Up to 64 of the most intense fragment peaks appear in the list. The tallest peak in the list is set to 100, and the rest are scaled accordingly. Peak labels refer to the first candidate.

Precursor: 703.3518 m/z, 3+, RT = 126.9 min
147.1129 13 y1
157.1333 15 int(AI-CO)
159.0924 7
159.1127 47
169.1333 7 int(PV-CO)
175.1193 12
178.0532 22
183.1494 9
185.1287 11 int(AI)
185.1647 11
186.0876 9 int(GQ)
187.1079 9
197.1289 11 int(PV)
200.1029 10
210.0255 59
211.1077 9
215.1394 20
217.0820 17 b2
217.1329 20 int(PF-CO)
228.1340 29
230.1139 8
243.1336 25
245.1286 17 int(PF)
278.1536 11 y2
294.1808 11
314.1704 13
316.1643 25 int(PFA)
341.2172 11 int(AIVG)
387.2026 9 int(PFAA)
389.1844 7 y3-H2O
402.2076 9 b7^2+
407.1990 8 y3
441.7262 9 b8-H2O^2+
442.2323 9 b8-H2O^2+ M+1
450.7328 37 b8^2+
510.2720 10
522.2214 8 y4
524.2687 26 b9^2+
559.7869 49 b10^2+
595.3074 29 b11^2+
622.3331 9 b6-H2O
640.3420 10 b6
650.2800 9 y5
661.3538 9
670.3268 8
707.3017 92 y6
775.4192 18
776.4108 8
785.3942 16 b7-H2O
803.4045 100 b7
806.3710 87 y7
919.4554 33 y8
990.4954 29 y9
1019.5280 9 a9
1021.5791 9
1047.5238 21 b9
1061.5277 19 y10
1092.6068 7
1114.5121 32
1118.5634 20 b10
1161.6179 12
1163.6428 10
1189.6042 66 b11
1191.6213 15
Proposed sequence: ESARPVYPFAAIVGQDEMK
Certainty: very strong, 99%
Theoretical neutral mass: 2107.0408 Da | Matched intensity: 67% | Bond coverage: 14 of 18 | Residues the ladder does not order: E1-S2, A3-V6

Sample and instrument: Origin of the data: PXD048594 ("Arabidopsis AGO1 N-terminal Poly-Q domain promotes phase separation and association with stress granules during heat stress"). The sample was prepared from Arabidopsis thaliana. Sample conditions: material: seedlings, GFP immunoprecipitate. Peptides were generated by digestion with trypsin. Which instrument? Q Exactive Plus.